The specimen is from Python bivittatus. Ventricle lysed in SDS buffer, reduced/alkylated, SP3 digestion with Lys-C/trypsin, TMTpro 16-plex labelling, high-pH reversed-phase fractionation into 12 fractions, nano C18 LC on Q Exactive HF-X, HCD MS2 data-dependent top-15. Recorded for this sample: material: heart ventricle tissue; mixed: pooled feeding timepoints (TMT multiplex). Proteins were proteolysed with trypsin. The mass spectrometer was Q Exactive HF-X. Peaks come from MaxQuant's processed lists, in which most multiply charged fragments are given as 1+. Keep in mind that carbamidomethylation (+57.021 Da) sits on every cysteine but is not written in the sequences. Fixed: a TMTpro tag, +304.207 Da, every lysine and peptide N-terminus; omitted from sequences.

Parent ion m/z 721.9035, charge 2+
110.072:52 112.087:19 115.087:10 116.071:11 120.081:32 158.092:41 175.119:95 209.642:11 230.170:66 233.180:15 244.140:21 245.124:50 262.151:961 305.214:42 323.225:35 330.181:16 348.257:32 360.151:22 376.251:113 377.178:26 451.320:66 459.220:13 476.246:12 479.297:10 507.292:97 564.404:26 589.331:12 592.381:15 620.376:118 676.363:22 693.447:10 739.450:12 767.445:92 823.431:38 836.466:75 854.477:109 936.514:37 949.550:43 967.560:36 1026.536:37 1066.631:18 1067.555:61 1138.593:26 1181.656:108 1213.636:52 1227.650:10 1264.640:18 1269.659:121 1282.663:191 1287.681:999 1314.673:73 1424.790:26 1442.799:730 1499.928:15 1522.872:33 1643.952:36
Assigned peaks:
* 112.087 = Imm-R-17
* 120.081 = Imm-F
* 158.092 = y1-17
* 175.119 = y1
* 244.140 = y2-18
* 245.124 = y2-17
* 262.151 = y2
* 305.214 = cleaved tag
* 348.257 = a1
* 360.151 = y3-17
* 376.251 = b1
* 377.178 = y3
* 459.220 = y4-17
* 476.246 = y4
* 479.297 = a2
* 507.292 = b2
* 589.331 = y5
* 592.381 = a3
* 620.376 = b3
* 676.363 = y6
* 739.450 = a4
* 767.445 = b4
* 823.431 = y7
* 836.466 = b5-18
* 854.477 = b5
* 936.514 = y8
* 949.550 = b6-18
* 967.560 = b6
* 1066.631 = b7
* 1067.555 = y9
* 1181.656 = b8
* 1442.799 = p
ID: AMLFSIVDSR
ID confidence: near certain, 99%
Alternative assignments: nothing close
Mods: only the fixed ones
Formula: C58[13C]7H108N14[15N]2O18S
Theoretical neutral mass: 1441.7924 Da
Mass error: +0.0 ppm
Explained intensity: 61%
Bonds covered: 9 of 9
Neutral mass: 1441.792 Da